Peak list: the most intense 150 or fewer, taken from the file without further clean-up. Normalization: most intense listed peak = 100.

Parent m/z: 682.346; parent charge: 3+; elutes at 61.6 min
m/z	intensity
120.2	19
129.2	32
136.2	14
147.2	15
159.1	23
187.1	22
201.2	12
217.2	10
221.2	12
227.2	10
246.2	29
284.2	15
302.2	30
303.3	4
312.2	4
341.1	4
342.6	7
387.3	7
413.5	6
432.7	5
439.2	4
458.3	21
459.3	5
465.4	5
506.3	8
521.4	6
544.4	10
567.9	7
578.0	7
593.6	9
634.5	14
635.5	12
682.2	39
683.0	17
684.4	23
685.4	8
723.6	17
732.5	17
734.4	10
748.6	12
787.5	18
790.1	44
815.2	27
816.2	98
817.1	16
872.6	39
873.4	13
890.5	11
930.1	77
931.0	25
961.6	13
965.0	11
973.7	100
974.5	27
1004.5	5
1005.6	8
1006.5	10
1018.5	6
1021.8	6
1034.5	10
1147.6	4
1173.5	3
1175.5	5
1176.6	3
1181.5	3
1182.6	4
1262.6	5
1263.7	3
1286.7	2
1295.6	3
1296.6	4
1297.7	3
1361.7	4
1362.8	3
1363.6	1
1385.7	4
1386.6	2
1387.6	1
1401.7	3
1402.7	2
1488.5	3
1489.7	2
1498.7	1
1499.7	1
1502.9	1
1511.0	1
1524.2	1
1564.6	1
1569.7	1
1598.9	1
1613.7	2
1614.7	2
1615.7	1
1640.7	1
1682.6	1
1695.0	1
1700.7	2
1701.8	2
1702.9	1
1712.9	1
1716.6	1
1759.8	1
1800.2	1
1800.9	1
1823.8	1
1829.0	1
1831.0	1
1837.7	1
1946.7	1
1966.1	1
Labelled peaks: 147.2 y1, 246.2 y2, 458.3 y4, 684.4 y6, 593.6 y10++, 723.6 y12++, 787.5 y13++, 816.2 y14++, 544.4 y14+++, 872.6 y15++, 930.1 y16++, 973.7 y17++, 187.1 b2, 302.2 b3, 1361.7 b12, 129.2 y1-H2O, 506.3 y9-H2O++, 1613.7 y14-NH3, 284.2 b3-H2O, 159.1 a2, 387.3 a4, 120.2 imm F, 459.3 y4 M+1, 685.4 y6 M+1, 1362.8 b12 M+1, 1614.7 y14-NH3 M+1
Peptide: VSDLGQFIRESEPEPDVK [99%]
Calculated monoisotopic mass: 2044.0113 Da
Explained intensity: 53%
Bonds covered: 11 of 17
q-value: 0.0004
Protein: A-kinase anchor protein 10, mitochondrial (Akap10, O88845)
Position in protein: 591-608
Species: Mus musculus

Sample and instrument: Sample from Mus musculus. Sample details: strain: Swiss; material: brain synaptic membrane fraction; time: postnatal day 15. Protease: trypsin. Instrument: Orbitrap Fusion, HCD. Fragment masses are of low resolution, good to about 0.5 m/z.